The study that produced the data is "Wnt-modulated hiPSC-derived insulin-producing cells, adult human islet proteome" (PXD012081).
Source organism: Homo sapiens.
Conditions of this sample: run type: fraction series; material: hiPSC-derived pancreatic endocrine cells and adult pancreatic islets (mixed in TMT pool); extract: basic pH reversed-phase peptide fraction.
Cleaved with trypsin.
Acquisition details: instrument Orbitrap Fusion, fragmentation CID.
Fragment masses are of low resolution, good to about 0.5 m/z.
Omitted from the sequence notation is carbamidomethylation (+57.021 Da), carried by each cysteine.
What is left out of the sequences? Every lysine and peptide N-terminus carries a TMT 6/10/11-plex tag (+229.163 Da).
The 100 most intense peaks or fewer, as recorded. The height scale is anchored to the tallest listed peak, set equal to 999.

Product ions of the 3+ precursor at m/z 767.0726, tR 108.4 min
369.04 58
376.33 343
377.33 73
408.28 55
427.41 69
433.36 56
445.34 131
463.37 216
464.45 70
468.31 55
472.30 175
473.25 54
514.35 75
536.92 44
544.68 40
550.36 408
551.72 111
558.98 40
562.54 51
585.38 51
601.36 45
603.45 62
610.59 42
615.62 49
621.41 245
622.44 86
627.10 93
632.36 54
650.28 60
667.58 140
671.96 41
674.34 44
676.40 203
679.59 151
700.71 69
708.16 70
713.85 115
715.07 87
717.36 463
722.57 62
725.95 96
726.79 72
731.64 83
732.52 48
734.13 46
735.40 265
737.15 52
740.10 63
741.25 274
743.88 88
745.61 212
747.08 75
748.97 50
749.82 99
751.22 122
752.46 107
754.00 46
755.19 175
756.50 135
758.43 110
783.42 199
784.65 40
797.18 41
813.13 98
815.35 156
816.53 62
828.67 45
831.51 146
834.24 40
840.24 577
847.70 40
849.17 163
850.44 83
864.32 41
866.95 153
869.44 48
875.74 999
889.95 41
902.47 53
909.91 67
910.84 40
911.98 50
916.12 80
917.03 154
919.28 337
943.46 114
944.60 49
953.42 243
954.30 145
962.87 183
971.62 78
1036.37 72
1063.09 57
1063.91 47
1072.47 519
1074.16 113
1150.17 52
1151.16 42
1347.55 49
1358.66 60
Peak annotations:
  376.33 y1
  377.33 y1 isotope
  445.34 b2 or y2-H2O
  463.37 y2
  464.45 y2 isotope
  514.35 a3
  550.36 y3
  603.45 y4-H2O
  621.41 y4
  622.44 y4 isotope
  667.58 b10-H2O(2+)
  676.40 b10(2+)
  717.36 b11-H2O(2+) or y5-NH3
  725.95 b11(2+)
  783.42 b12(2+)
  815.35 b5
  816.53 b5 isotope
  840.24 b13(2+)
  875.74 b14(2+)
  919.28 b15(2+)
Top candidate: SQPCLTSFNSVDIASSK
ID confidence: near certain
Mods: only the fixed ones; Molecular formula: C93[13C]8H165N23[15N]2O33S; Theoretical neutral mass: 2298.1931 Da; Error: +1.2 ppm; Explained intensity: 41%; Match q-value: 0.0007; Source protein: Selenocysteine insertion sequence-binding protein 2-like (SECISBP2L, Q93073); Taxon: Homo sapiens; Neutral mass: 2298.196 Da